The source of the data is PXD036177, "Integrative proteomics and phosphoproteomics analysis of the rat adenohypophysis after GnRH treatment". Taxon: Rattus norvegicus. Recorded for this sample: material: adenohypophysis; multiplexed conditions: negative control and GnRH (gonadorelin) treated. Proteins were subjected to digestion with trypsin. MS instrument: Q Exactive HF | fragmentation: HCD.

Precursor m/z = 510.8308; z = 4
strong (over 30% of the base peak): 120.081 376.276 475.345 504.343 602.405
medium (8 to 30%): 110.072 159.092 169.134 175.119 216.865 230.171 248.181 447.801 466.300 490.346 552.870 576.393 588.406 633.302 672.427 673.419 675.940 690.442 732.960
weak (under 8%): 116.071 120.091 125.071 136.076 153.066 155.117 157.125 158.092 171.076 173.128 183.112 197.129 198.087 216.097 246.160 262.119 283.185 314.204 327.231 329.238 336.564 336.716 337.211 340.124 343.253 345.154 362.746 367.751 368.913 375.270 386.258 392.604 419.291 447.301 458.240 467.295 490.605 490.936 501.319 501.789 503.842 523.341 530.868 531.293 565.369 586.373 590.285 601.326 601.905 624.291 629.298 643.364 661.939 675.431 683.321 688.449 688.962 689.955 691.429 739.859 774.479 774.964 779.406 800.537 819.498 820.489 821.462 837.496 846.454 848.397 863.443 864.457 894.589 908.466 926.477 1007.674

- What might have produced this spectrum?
  [TMT6plex]-K[TMT6plex]HLGLPVFNTVK[TMT6plex]
Estimated confidence: secure

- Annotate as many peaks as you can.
  110.072  Imm-H
120.081  Imm-F
169.134  internal PV-CO
197.129  internal PV
198.087  internal NT-H2O
216.097  internal NT
230.171  intact tag
262.119  internal FN
336.564  b5(3+)
336.716  y4-H2O(2+)
337.211  y4-NH3(2+)
362.746  b2(2+)
368.913  b6(3+)
376.276  y1
419.291  b3(2+)
447.801  b4(2+)
458.240  internal PVFN
475.345  y2
504.343  b5(2+)
552.870  b6(2+)
576.393  y3
602.405  b7(2+)
672.427  y4-H2O
673.419  y4-NH3
675.940  b8(2+)
690.442  y4
732.960  b9(2+)
774.479  b10-H2O(2+)
774.964  b10-NH3(2+)
819.498  y5-H2O
820.489  y5-NH3
837.496  y5
894.589  b4
1007.674  b5